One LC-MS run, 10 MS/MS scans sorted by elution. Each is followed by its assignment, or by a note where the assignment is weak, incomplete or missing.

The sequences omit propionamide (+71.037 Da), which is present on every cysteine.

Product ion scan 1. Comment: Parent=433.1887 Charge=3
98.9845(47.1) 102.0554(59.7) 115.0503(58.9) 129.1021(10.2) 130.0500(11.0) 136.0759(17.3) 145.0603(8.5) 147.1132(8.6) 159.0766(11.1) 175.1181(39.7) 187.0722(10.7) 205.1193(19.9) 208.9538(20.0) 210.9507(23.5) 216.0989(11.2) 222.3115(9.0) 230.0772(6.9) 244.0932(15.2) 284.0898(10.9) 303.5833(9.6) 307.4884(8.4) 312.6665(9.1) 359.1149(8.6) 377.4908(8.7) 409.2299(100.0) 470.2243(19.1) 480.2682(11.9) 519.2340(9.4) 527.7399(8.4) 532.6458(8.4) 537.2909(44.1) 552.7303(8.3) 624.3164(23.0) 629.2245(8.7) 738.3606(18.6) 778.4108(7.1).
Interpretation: GGEDGGSNSGAPHR
Assignment confidence: 99%
Alternatives: nothing close
Assignments:
98.9845(47.1) [?] 102.0554(59.7) [Imm-E] 115.0503(58.9) [b2] 129.1021(10.2) [?] 130.0500(11.0) [?] 136.0759(17.3) [?] 145.0603(8.5) [internal GS] 147.1132(8.6) [?] 159.0766(11.1) [internal GE-CO] 175.1181(39.7) [y1] 187.0722(10.7) [internal GE] 205.1193(19.9) [y3++] 208.9538(20.0) [?] 210.9507(23.5) [?] 216.0989(11.2) [a3] 222.3115(9.0) [?] 230.0772(6.9) [internal DGG] 244.0932(15.2) [b3] 284.0898(10.9) [?] 303.5833(9.6) [?] 307.4884(8.4) [?] 312.6665(9.1) [y6++] 359.1149(8.6) [b4] 377.4908(8.7) [?] 409.2299(100.0) [y3] 470.2243(19.1) [y10++] 480.2682(11.9) [y4] 519.2340(9.4) [?] 527.7399(8.4) [y11++] 532.6458(8.4) [?] 537.2909(44.1) [y5] 552.7303(8.3) [?] 624.3164(23.0) [y6] 629.2245(8.7) [?] 738.3606(18.6) [y7] 778.4108(7.1) [?].

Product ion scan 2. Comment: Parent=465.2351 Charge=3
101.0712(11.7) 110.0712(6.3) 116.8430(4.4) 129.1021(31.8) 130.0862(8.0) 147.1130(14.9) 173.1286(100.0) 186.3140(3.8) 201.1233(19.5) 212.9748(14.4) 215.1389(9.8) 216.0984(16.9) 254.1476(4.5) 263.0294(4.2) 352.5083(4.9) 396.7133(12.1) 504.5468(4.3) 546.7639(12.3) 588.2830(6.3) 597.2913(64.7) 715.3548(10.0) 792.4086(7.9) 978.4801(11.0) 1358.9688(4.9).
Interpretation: TVTNADGRTETTK
Assignment confidence: 90%
Alternatives: nothing close
Assignments:
101.0712(11.7) [?] 110.0712(6.3) [?] 116.8430(4.4) [?] 129.1021(31.8) [y1-H2O] 130.0862(8.0) [y1-NH3] 147.1130(14.9) [y1] 173.1286(100.0) [a2] 186.3140(3.8) [?] 201.1233(19.5) [b2] 212.9748(14.4) [?] 215.1389(9.8) [?] 216.0984(16.9) [internal TN] 254.1476(4.5) [?] 263.0294(4.2) [?] 352.5083(4.9) [?] 396.7133(12.1) [y7++] 504.5468(4.3) [?] 546.7639(12.3) [y10++] 588.2830(6.3) [y11-H2O++] 597.2913(64.7) [y11++] 715.3548(10.0) [?] 792.4086(7.9) [y7] 978.4801(11.0) [y9] 1358.9688(4.9) [?].

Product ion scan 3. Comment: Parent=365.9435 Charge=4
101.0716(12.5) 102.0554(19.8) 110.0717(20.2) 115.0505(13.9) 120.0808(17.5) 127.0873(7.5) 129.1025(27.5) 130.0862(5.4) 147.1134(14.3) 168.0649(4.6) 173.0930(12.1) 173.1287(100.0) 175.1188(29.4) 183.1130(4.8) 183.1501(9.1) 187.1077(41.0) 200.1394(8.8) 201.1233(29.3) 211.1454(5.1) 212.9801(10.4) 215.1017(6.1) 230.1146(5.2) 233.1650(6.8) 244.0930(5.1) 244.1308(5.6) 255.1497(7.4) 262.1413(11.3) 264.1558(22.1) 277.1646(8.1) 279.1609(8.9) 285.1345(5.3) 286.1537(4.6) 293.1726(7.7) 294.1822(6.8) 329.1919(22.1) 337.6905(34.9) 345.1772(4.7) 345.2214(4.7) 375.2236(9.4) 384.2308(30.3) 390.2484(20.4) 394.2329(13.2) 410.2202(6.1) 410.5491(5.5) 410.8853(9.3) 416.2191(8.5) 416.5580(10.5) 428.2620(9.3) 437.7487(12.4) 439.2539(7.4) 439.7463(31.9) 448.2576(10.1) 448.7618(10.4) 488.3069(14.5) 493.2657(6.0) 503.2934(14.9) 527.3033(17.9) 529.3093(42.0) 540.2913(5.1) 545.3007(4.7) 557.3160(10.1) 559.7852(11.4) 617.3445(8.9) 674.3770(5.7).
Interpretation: DVKDESLFHSKR
Assignment confidence: 99%
Alternatives: nothing close
Assignments:
101.0716(12.5) [?] 102.0554(19.8) [Imm-E] 110.0717(20.2) [Imm-H] 115.0505(13.9) [?] 120.0808(17.5) [Imm-F] 127.0873(7.5) [?] 129.1025(27.5) [?] 130.0862(5.4) [?] 147.1134(14.3) [?] 168.0649(4.6) [?] 173.0930(12.1) [?] 173.1287(100.0) [?] 175.1188(29.4) [y1] 183.1130(4.8) [?] 183.1501(9.1) [?] 187.1077(41.0) [a2] 200.1394(8.8) [?] 201.1233(29.3) [?] 211.1454(5.1) [?] 212.9801(10.4) [?] 215.1017(6.1) [b2] 230.1146(5.2) [?] 233.1650(6.8) [?] 244.0930(5.1) [?] 244.1308(5.6) [?] 255.1497(7.4) [y4-H2O++] 262.1413(11.3) [?] 264.1558(22.1) [y4++] 277.1646(8.1) [?] 279.1609(8.9) [?] 285.1345(5.3) [b5-H2O++] 286.1537(4.6) [?] 293.1726(7.7) [?] 294.1822(6.8) [?] 329.1919(22.1) [?] 337.6905(34.9) [y5++] 345.1772(4.7) [?] 345.2214(4.7) [?] 375.2236(9.4) [?] 384.2308(30.3) [?] 390.2484(20.4) [y3] 394.2329(13.2) [y6++] 410.2202(6.1) [?] 410.5491(5.5) [?] 410.8853(9.3) [?] 416.2191(8.5) [y10+++] 416.5580(10.5) [?] 428.2620(9.3) [?] 437.7487(12.4) [y7++] 439.2539(7.4) [?] 439.7463(31.9) [?] 448.2576(10.1) [?] 448.7618(10.4) [?] 488.3069(14.5) [?] 493.2657(6.0) [y8-H2O++] 503.2934(14.9) [?] 527.3033(17.9) [y4] 529.3093(42.0) [?] 540.2913(5.1) [?] 545.3007(4.7) [?] 557.3160(10.1) [?] 559.7852(11.4) [y9++] 617.3445(8.9) [?] 674.3770(5.7) [y5].

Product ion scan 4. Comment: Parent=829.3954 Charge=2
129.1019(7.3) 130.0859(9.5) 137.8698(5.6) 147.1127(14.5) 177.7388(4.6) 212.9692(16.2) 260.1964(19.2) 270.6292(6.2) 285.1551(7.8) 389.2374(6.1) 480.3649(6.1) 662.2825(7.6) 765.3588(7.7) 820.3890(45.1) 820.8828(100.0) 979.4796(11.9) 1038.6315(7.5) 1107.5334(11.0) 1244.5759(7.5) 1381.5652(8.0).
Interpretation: QGVEHQCLSSEELK
Assignment confidence: 99%
Alternatives: nothing close
Assignments:
129.1019(7.3) [y1-H2O] 130.0859(9.5) [y1-NH3] 137.8698(5.6) [?] 147.1127(14.5) [y1] 177.7388(4.6) [?] 212.9692(16.2) [?] 260.1964(19.2) [y2] 270.6292(6.2) [?] 285.1551(7.8) [b3] 389.2374(6.1) [y3] 480.3649(6.1) [?] 662.2825(7.6) [b6-NH3] 765.3588(7.7) [y13++] 820.3890(45.1) [precursor-H2O++] 820.8828(100.0) [precursor-NH3++] 979.4796(11.9) [y8] 1038.6315(7.5) [?] 1107.5334(11.0) [y9] 1244.5759(7.5) [y10] 1381.5652(8.0) [b12-NH3].

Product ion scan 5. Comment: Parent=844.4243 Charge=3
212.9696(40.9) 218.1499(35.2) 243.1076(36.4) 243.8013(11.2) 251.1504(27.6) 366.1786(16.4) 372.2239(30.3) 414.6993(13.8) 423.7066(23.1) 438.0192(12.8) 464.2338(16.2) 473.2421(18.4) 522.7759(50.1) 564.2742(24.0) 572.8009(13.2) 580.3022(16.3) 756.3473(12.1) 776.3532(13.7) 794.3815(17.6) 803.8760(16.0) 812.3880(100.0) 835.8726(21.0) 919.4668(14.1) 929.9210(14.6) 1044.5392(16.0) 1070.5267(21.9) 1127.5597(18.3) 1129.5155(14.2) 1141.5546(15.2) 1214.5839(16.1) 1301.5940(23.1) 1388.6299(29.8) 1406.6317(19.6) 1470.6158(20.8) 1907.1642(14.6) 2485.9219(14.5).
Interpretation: LHDEIHTVVVSSSGPTFSHEPQK
Assignment confidence: 99%
Alternatives: nothing close
Assignments:
212.9696(40.9) [?] 218.1499(35.2) [?] 243.1076(36.4) [?] 243.8013(11.2) [?] 251.1504(27.6) [b2] 366.1786(16.4) [b3] 372.2239(30.3) [y3] 414.6993(13.8) [b7-H2O++] 423.7066(23.1) [b7++] 438.0192(12.8) [?] 464.2338(16.2) [b8-H2O++] 473.2421(18.4) [b8++] 522.7759(50.1) [b9++] 564.2742(24.0) [y10++] 572.8009(13.2) [?] 580.3022(16.3) [?] 756.3473(12.1) [?] 776.3532(13.7) [?] 794.3815(17.6) [?] 803.8760(16.0) [?] 812.3880(100.0) [?] 835.8726(21.0) [?] 919.4668(14.1) [?] 929.9210(14.6) [?] 1044.5392(16.0) [b9] 1070.5267(21.9) [y9] 1127.5597(18.3) [y10] 1129.5155(14.2) [?] 1141.5546(15.2) [?] 1214.5839(16.1) [y11] 1301.5940(23.1) [y12] 1388.6299(29.8) [y13] 1406.6317(19.6) [?] 1470.6158(20.8) [?] 1907.1642(14.6) [?] 2485.9219(14.5) [?].

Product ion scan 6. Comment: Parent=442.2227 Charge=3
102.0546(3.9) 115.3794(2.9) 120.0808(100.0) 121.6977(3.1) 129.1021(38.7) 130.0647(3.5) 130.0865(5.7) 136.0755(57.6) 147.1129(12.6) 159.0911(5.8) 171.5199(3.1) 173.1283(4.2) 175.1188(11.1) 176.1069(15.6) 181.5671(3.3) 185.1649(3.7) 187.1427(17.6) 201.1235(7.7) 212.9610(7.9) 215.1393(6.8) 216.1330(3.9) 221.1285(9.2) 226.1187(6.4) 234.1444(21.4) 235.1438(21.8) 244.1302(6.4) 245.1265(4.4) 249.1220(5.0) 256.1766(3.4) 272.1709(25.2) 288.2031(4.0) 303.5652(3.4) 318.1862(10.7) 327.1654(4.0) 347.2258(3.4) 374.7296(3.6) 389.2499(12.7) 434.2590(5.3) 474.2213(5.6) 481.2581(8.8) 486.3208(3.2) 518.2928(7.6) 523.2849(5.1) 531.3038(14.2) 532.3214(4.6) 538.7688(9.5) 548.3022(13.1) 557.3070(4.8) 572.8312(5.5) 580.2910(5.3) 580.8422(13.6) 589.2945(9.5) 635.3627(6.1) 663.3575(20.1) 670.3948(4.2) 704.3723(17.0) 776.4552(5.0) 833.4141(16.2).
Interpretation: FTDKEWETIR
Assignment confidence: 99%
Alternatives: nothing close
Assignments:
102.0546(3.9) [Imm-E] 115.3794(2.9) [?] 120.0808(100.0) [Imm-F] 121.6977(3.1) [?] 129.1021(38.7) [?] 130.0647(3.5) [?] 130.0865(5.7) [?] 136.0755(57.6) [?] 147.1129(12.6) [?] 159.0911(5.8) [Imm-W] 171.5199(3.1) [?] 173.1283(4.2) [?] 175.1188(11.1) [y1] 176.1069(15.6) [?] 181.5671(3.3) [?] 185.1649(3.7) [?] 187.1427(17.6) [?] 201.1235(7.7) [?] 212.9610(7.9) [?] 215.1393(6.8) [?] 216.1330(3.9) [?] 221.1285(9.2) [a2] 226.1187(6.4) [?] 234.1444(21.4) [?] 235.1438(21.8) [?] 244.1302(6.4) [?] 245.1265(4.4) [?] 249.1220(5.0) [b2] 256.1766(3.4) [?] 272.1709(25.2) [?] 288.2031(4.0) [y2] 303.5652(3.4) [?] 318.1862(10.7) [?] 327.1654(4.0) [?] 347.2258(3.4) [?] 374.7296(3.6) [?] 389.2499(12.7) [y3] 434.2590(5.3) [?] 474.2213(5.6) [internal TDKE] 481.2581(8.8) [y7++] 486.3208(3.2) [?] 518.2928(7.6) [y4] 523.2849(5.1) [?] 531.3038(14.2) [?] 532.3214(4.6) [?] 538.7688(9.5) [y8++] 548.3022(13.1) [?] 557.3070(4.8) [?] 572.8312(5.5) [?] 580.2910(5.3) [y9-H2O++] 580.8422(13.6) [?] 589.2945(9.5) [y9++] 635.3627(6.1) [?] 663.3575(20.1) [?] 670.3948(4.2) [?] 704.3723(17.0) [y5] 776.4552(5.0) [?] 833.4141(16.2) [y6].
Probable co-eluting peptide: YVRPFLNSISK (3+), giving y1 147.1129, y2 234.1444, y3 347.2258, y4 434.2590, y5 548.3022, b5 663.3575

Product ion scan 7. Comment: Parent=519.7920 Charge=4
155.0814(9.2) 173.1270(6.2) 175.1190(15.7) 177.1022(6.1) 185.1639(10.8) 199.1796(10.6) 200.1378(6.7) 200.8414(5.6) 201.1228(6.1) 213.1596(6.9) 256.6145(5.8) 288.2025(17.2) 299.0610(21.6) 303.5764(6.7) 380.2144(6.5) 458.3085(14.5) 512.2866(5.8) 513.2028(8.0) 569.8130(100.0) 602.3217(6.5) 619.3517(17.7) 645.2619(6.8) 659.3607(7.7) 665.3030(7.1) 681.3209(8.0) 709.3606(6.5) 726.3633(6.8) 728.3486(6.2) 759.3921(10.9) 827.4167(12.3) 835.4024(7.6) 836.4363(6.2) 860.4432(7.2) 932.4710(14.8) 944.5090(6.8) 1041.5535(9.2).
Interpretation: ILDVNGNVLPPGKEGDIGIR
Assignment confidence: 90%
Alternatives: nothing close
Assignments:
155.0814(9.2) [internal PG] 173.1270(6.2) [?] 175.1190(15.7) [y1] 177.1022(6.1) [?] 185.1639(10.8) [internal VL-CO] 199.1796(10.6) [a2] 200.1378(6.7) [?] 200.8414(5.6) [?] 201.1228(6.1) [?] 213.1596(6.9) [internal VL] 256.6145(5.8) [?] 288.2025(17.2) [y2] 299.0610(21.6) [?] 303.5764(6.7) [?] 380.2144(6.5) [y11+++] 458.3085(14.5) [y4] 512.2866(5.8) [y10-H2O++] 513.2028(8.0) [?] 569.8130(100.0) [y11++] 602.3217(6.5) [?] 619.3517(17.7) [?] 645.2619(6.8) [?] 659.3607(7.7) [?] 665.3030(7.1) [?] 681.3209(8.0) [?] 709.3606(6.5) [b7-NH3] 726.3633(6.8) [?] 728.3486(6.2) [?] 759.3921(10.9) [y7] 827.4167(12.3) [?] 835.4024(7.6) [?] 836.4363(6.2) [?] 860.4432(7.2) [?] 932.4710(14.8) [?] 944.5090(6.8) [y9] 1041.5535(9.2) [y10].

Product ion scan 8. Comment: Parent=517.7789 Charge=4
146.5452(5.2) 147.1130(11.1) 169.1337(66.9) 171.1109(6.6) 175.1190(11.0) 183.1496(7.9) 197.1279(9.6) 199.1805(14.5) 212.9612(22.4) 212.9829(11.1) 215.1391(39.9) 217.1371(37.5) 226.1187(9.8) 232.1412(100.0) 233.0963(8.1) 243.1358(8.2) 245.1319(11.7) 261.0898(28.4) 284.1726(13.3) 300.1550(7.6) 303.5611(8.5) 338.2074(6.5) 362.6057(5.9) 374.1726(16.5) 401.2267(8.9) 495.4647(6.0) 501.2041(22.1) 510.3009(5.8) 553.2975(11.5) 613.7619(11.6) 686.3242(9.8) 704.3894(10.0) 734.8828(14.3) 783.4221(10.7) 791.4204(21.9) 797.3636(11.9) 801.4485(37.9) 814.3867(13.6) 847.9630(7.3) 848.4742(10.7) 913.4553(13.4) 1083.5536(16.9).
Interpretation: LMEILADKAGIVQDTWHK
Assignment confidence: 99%
Alternatives: nothing close
Assignments:
146.5452(5.2) [?] 147.1130(11.1) [y1] 169.1337(66.9) [?] 171.1109(6.6) [?] 175.1190(11.0) [?] 183.1496(7.9) [?] 197.1279(9.6) [?] 199.1805(14.5) [?] 212.9612(22.4) [?] 212.9829(11.1) [?] 215.1391(39.9) [?] 217.1371(37.5) [a2] 226.1187(9.8) [?] 232.1412(100.0) [?] 233.0963(8.1) [?] 243.1358(8.2) [?] 245.1319(11.7) [b2] 261.0898(28.4) [?] 284.1726(13.3) [y2] 300.1550(7.6) [internal LAD] 303.5611(8.5) [?] 338.2074(6.5) [?] 362.6057(5.9) [?] 374.1726(16.5) [b3] 401.2267(8.9) [?] 495.4647(6.0) [?] 501.2041(22.1) [?] 510.3009(5.8) [?] 553.2975(11.5) [y4-H2O] 613.7619(11.6) [?] 686.3242(9.8) [y5] 704.3894(10.0) [?] 734.8828(14.3) [y13++] 783.4221(10.7) [?] 791.4204(21.9) [y14++] 797.3636(11.9) [y6-NH3] 801.4485(37.9) [?] 814.3867(13.6) [y6] 847.9630(7.3) [y15++] 848.4742(10.7) [?] 913.4553(13.4) [y7] 1083.5536(16.9) [y9].

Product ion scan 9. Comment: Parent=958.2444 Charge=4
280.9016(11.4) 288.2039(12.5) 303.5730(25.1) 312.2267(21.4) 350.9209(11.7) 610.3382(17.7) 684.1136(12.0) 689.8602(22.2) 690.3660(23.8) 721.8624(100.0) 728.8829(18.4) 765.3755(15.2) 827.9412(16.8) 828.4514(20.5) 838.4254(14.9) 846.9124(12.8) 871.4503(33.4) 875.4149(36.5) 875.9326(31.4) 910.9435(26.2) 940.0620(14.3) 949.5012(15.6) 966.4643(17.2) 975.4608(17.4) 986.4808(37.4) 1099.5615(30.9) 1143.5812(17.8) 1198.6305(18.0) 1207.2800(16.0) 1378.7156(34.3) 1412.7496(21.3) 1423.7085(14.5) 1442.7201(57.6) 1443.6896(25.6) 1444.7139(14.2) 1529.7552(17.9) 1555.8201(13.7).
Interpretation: VLVTGGAGYIGSHTVLELLEAGYSPM[Oxidation]VIDNFHNAIR
Assignment confidence: 90%
Alternatives: nothing close
Assignments:
280.9016(11.4) [?] 288.2039(12.5) [y2] 303.5730(25.1) [?] 312.2267(21.4) [b3] 350.9209(11.7) [?] 610.3382(17.7) [y5] 684.1136(12.0) [?] 689.8602(22.2) [y12-CH4SO++] 690.3660(23.8) [y12-CH4SO++ M+1] 721.8624(100.0) [y12++] 728.8829(18.4) [?] 765.3755(15.2) [y13++] 827.9412(16.8) [b17++] 828.4514(20.5) [?] 838.4254(14.9) [?] 846.9124(12.8) [y14++] 871.4503(33.4) [y7] 875.4149(36.5) [y15++] 875.9326(31.4) [?] 910.9435(26.2) [y16++] 940.0620(14.3) [?] 949.5012(15.6) [?] 966.4643(17.2) [y17-H2O++] 975.4608(17.4) [y17++] 986.4808(37.4) [y8] 1099.5615(30.9) [y9] 1143.5812(17.8) [?] 1198.6305(18.0) [y10] 1207.2800(16.0) [?] 1378.7156(34.3) [y12-CH4SO] 1412.7496(21.3) [b15] 1423.7085(14.5) [?] 1442.7201(57.6) [y12] 1443.6896(25.6) [?] 1444.7139(14.2) [?] 1529.7552(17.9) [y13] 1555.8201(13.7) [?].

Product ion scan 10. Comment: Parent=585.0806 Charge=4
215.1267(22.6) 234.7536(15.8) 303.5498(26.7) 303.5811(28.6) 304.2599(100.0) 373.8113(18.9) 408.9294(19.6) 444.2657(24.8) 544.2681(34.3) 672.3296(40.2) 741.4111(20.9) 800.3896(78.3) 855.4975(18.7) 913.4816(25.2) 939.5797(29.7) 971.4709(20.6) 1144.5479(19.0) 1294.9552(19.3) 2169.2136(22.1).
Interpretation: IDNSVLVLIVGLSTIGAGAYAYK
Assignment confidence: 60%
Alternatives: nothing close
Assignments:
215.1267(22.6) [?] 234.7536(15.8) [?] 303.5498(26.7) [?] 303.5811(28.6) [?] 304.2599(100.0) [?] 373.8113(18.9) [?] 408.9294(19.6) [?] 444.2657(24.8) [?] 544.2681(34.3) [y4] 672.3296(40.2) [y6] 741.4111(20.9) [b7] 800.3896(78.3) [y8] 855.4975(18.7) [?] 913.4816(25.2) [y9] 939.5797(29.7) [?] 971.4709(20.6) [?] 1144.5479(19.0) [?] 1294.9552(19.3) [?] 2169.2136(22.1) [?].

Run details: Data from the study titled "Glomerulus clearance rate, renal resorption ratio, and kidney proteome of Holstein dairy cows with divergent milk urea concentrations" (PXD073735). The analysed material came from Bos taurus. Digest: trypsin. Data were collected on Q Exactive HF.